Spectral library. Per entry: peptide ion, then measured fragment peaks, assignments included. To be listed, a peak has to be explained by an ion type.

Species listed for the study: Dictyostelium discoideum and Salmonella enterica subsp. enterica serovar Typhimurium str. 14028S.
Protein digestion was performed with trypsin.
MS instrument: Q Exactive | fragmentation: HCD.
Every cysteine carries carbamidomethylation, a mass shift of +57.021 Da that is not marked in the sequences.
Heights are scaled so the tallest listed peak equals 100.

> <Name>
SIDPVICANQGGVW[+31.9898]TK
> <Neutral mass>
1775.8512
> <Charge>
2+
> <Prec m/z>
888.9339
m/e & RelativeIntensity & ion \\
1152.505 & 100 & y10 \\
1265.590 & 59 & y11 \\
173.128 & 56 & a2 \\
197.128 & 52 & internal-PV \\
169.133 & 51 & internal-PV-CO \\
312.154 & 44 & internal-DPV \\
731.360 & 36 & y13++ \\
992.470 & 36 & y9 \\
679.338 & 34 & y6 \\
921.441 & 31 & y8 \\
413.198 & 24 & b4 \\
316.149 & 23 & b3 \\
201.123 & 20 & b2 \\
512.268 & 20 & b5 \\
310.211 & 18 & internal-PVI \\
466.223 & 16 & y3 \\
147.112 & 15 & y1 \\
622.317 & 15 & y5 \\
129.102 & 12 & y1-H2O \\
807.400 & 11 & y7 \\
425.236 & 8 & internal-IDPV \\
248.159 & 7 & y2 \\
1364.657 & 7 & y12 \\
130.086 & 7 & y1-NH3 \\
625.349 & 6 & b6 \\
213.086 & 6 & internal-DP \\
1135.461 & 5 & y10-NH3 \\
494.253 & 5 & b5-H2O \\
185.091 & 5 & internal-DP-CO \\
790.370 & 5 & y7-NH3 \\
318.145 & 5 & internal-VW[+31.9898] \\
1576.727 & 5 & y14 \\
449.200 & 5 & y3-NH3 \\
565.291 & 4 & y4 \\
ID confidence: 0.90

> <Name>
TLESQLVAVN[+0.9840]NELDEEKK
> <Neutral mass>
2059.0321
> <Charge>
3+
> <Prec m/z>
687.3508
m/e & RelativeIntensity & ion \\
187.143 & 100 & a2 \\
215.138 & 38 & b2 \\
1119.511 & 29 & y9 \\
143.117 & 18 & internal-VA-CO \\
1289.621 & 16 & y11 \\
101.071 & 15 & imm. Q \\
329.181 & 12 & internal-SQL \\
216.098 & 12 & internal-SQ \\
129.102 & 12 & y1-H2O \\
327.127 & 11 & internal-ESQ-H2O \\
316.150 & 11 & y5-NH3++ \\
1218.583 & 10 & y10 \\
147.112 & 9 & y1 \\
1004.471 & 9 & y8 \\
458.222 & 8 & internal-LESQ \\
345.139 & 8 & internal-ESQ \\
533.289 & 8 & y4 \\
185.164 & 8 & internal-LV-CO \\
171.113 & 7 & internal-VA \\
610.298 & 7 & y10++ iso1 \\
243.133 & 7 & internal-LE \\
609.791 & 6 & y10++ \\
213.159 & 6 & internal-LV \\
648.314 & 6 & y5 \\
197.128 & 6 & b2-H2O \\
890.439 & 5 & y7 \\
275.206 & 5 & y2 \\
344.178 & 5 & b3 \\
761.398 & 5 & y6 \\
672.350 & 5 & b6 \\
242.148 & 3 & internal-QL \\
ID confidence: 0.85
Alternatives: TLESQLVAVNN[+0.9840]ELDEEKK 0.15

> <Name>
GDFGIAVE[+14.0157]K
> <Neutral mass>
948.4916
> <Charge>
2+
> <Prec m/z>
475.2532
m/e & RelativeIntensity & ion \\
120.081 & 100 & imm. F \\
630.380 & 43 & y6 \\
460.276 & 26 & y4 \\
290.170 & 19 & y2 \\
147.112 & 14 & y1 \\
272.159 & 13 & y2-H2O \\
389.238 & 11 & y3 \\
242.149 & 11 & internal-GIA \\
573.360 & 10 & y5 \\
173.055 & 10 & b2 \\
777.448 & 9 & y7 \\
129.102 & 8 & y1-H2O \\
145.060 & 8 & a2 \\
205.096 & 8 & internal-FG \\
130.086 & 7 & y1-NH3 \\
171.112 & 6 & internal-GI \\
143.118 & 5 & internal-GI-CO \\
359.134 & 5 & b4-H2O \\
177.102 & 4 & internal-FG-CO \\
341.219 & 4 & internal-GIAV \\
318.179 & 4 & internal-FGI \\
377.145 & 3 & b4 \\
320.123 & 3 & b3 \\
314.171 & 3 & internal-AVE[+14.0157] \\
215.139 & 2 & internal-VE[+14.0157]-CO \\
243.133 & 2 & internal-VE[+14.0157] \\
284.196 & 2 & internal-IAV \\
302.112 & 2 & b3-H2O \\
ID confidence: 0.90

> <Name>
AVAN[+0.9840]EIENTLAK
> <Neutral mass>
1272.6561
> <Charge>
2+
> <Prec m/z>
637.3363
m/e & RelativeIntensity & ion \\
143.117 & 100 & a2 \\
171.112 & 67 & b2 \\
1103.555 & 39 & y10 \\
1032.521 & 24 & y9 \\
788.452 & 24 & y7 \\
675.363 & 23 & y6 \\
147.112 & 22 & y1 \\
129.102 & 21 & y1-H2O \\
187.070 & 18 & internal-AN[+0.9840] \\
917.483 & 14 & y8 \\
159.076 & 12 & internal-AN[+0.9840]-CO \\
218.149 & 11 & y2 \\
357.175 & 11 & b4 \\
242.148 & 10 & b3 \\
546.318 & 10 & y5 \\
130.085 & 10 & y1-NH3 \\
316.111 & 10 & internal-AN[+0.9840]E \\
102.055 & 9 & imm. E \\
215.138 & 9 & internal-TL \\
216.097 & 8 & internal-NT \\
286.138 & 5 & internal-VAN[+0.9840] \\
197.127 & 5 & internal-TL-H2O \\
245.075 & 5 & internal-N[+0.9840]E \\
1086.536 & 4 & y10-NH3 \\
201.123 & 4 & y2-NH3 \\
331.233 & 4 & y3 \\
432.278 & 3 & y4 \\
ID confidence: 0.99